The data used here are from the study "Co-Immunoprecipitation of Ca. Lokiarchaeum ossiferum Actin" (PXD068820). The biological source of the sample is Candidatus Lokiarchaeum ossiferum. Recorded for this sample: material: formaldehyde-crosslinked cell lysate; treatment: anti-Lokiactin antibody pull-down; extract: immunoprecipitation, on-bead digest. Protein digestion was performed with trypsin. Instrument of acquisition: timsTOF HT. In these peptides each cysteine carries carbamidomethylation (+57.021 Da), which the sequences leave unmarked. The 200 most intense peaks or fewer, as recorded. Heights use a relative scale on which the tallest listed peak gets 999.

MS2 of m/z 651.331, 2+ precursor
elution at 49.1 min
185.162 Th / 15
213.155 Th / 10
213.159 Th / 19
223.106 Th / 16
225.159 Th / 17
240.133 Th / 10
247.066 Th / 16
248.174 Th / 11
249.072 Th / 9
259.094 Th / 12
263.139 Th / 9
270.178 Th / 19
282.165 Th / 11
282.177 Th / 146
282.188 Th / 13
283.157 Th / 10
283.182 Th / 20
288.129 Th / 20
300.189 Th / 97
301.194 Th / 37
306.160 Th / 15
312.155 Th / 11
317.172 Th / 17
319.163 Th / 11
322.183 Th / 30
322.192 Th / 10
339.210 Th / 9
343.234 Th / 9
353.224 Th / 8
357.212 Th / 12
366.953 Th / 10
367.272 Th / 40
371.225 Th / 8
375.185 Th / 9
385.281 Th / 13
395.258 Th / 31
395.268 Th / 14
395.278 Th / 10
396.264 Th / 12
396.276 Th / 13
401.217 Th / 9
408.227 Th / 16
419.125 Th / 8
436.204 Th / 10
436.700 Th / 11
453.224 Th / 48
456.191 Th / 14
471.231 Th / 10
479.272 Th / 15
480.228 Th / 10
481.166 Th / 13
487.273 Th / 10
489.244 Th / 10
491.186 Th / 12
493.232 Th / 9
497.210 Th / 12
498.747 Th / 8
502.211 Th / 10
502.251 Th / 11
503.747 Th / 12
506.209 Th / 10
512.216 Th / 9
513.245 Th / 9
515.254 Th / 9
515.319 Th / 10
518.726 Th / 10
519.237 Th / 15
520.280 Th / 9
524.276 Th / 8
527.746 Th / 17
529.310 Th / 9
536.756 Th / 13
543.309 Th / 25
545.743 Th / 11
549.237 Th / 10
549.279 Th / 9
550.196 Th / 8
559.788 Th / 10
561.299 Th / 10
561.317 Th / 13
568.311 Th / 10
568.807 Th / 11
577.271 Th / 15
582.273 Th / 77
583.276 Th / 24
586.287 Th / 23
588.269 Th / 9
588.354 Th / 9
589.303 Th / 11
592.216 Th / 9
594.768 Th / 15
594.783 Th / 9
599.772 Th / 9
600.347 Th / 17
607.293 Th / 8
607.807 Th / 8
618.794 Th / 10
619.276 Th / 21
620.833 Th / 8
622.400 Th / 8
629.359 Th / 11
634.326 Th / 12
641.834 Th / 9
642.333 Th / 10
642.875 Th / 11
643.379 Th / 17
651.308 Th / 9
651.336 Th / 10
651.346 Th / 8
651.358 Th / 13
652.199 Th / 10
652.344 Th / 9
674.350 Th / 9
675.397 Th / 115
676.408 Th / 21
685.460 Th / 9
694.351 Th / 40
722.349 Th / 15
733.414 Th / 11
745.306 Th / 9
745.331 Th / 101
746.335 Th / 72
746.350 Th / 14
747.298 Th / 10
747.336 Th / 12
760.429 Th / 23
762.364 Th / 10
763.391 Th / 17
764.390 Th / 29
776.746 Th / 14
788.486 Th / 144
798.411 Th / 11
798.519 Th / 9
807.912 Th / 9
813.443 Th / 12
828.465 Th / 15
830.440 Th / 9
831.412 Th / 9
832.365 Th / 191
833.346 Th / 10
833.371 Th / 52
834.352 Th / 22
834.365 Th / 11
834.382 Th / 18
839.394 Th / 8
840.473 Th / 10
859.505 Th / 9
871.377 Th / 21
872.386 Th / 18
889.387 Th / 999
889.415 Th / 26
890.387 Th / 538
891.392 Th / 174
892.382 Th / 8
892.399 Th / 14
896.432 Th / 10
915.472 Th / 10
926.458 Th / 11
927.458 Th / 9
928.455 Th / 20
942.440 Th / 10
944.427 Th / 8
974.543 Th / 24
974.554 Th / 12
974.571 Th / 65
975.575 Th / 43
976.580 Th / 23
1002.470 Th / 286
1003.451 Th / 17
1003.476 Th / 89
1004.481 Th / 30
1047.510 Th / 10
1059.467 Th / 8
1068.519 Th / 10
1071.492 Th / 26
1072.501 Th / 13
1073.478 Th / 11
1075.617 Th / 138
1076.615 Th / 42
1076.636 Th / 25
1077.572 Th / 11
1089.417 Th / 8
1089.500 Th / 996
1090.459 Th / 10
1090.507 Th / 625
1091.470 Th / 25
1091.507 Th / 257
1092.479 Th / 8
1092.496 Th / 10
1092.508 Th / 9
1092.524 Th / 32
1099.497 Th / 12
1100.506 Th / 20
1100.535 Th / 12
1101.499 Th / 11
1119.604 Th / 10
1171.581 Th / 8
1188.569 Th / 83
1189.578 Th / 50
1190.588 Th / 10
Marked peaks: 322.183 is y2 +FR, 453.224 is y3 +M, 582.273 is y4 +E, 745.331 is y5 +Y, 832.365 is y6 +S, 889.387 is y7 +G, 1002.470 is y8 +I, 1089.500 is y9 +S, 1188.569 is y10 +V, 594.783 is y10^2, 213.159 is b2 +IV, 300.189 is b3 +S, 436.204 is y3-NH3, 871.377 is y7-H2O, 493.232 is y8-NH3^2, 1071.492 is y9-H2O, 282.177 is b3-H2O, 395.268 is b4-H2O, 831.412 is b8-H2O, 185.162 is a2, 642.333 is precursor-H2O^2, 357.212 is int. VSIG, 283.182 is b3-H2O isotope, 301.194 is b3 isotope, 583.276 is y4 isotope, 746.335 is y5 isotope, 747.336 is y5 2nd isotope, 833.371 is y6 isotope, 834.382 is y6 2nd isotope, 872.386 is y7-H2O isotope, 890.387 is y7 isotope, 891.392 is y7 2nd isotope, 892.399 is y7 3rd isotope, 1003.476 is y8 isotope, 1004.481 is y8 2nd isotope, 1072.501 is y9-H2O isotope, 1090.507 is y9 isotope, 1091.507 is y9 2nd isotope, 1092.508 is y9 3rd isotope, 1189.578 is y10 isotope, 1190.588 is y10 2nd isotope
Peptide: IVSIGSYEMFR [confident]
PTMs: none | Formula: C59H92N14O17S | Calculated mass: 1300.6486 Da | Bonds covered: 9 of 10 | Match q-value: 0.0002 | Protein match: IFT52 GIFT domain-containing protein (NEF87_003477, A0ABY6HUI4) | Organism: Candidatus Lokiarchaeum | Residues whose order the peaks leave open: F10-R11